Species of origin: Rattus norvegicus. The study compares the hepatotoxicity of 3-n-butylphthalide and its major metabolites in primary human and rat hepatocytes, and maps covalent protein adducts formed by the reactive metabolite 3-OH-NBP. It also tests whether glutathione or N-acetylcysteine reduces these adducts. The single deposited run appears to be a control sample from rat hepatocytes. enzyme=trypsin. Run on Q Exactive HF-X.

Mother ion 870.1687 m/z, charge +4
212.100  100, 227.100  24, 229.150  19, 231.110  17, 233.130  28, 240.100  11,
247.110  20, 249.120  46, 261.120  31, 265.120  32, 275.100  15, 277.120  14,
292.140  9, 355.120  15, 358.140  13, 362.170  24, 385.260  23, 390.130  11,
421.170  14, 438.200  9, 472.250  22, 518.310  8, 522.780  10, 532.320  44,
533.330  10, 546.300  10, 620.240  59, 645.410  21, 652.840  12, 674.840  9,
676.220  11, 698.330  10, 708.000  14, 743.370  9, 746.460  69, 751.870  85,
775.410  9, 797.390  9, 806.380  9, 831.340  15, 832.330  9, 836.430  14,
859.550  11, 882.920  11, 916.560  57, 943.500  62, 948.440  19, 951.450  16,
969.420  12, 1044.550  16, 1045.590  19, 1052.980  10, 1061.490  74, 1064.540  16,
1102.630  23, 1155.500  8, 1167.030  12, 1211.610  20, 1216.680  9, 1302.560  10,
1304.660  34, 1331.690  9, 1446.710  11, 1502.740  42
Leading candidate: ALEQDMAFWYGPHWQEAIPYTPATQHYVK, 0.60
Annotated peaks: y4 546.300, y6 775.410, y8 943.500, y8++ 472.250, y9 1044.550, y9++ 522.780, y11 1304.660, y11++ 652.840